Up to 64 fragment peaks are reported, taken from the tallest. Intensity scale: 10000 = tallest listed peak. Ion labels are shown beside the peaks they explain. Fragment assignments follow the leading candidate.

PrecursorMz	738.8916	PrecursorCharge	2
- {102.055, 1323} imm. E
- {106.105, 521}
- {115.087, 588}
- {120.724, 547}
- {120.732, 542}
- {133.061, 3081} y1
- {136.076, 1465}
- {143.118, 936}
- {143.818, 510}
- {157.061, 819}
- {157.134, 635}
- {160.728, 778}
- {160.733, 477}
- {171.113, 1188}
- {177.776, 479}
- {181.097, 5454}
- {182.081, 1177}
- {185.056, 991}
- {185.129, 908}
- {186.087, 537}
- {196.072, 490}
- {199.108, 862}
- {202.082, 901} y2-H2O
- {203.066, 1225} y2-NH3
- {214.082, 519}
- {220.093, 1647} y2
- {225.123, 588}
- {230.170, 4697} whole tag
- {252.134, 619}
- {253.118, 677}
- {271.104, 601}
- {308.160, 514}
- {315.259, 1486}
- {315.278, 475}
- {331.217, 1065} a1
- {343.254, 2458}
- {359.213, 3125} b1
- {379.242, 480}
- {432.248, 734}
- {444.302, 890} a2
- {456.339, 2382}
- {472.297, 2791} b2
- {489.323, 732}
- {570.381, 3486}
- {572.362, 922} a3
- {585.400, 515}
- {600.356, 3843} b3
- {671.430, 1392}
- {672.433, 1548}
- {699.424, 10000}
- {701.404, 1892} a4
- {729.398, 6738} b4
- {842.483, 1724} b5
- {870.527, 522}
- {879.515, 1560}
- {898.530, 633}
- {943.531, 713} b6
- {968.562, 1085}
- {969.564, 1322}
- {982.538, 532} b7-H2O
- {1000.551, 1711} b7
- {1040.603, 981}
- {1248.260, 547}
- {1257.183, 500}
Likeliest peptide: [TMT6plex]-ELQELTGIGSSN
P(correct): 99%
Chemical formula: C59[13C]4H106N15[15N]O24; Bond coverage: 9 of 11; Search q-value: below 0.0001; Protein match: Replication protein A 70 kDa DNA-binding subunit (RPA1, Q24492); Precursor neutral mass: 1475.769 Da; Order taken from the database: I8-S10

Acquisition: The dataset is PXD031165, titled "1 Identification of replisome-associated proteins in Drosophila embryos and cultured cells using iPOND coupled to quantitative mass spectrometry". The sample material stems from Drosophila melanogaster. Recorded for this sample: material: whole embryos; time: 3-5 h after egg laying (post-MZT); extract: iPOND streptavidin pull-down of EdU-labelled nascent chromatin; multiplexed conditions: EdU pulse and thymidine chase replicates. Protein digestion was performed with trypsin. Dissociation method: HCD.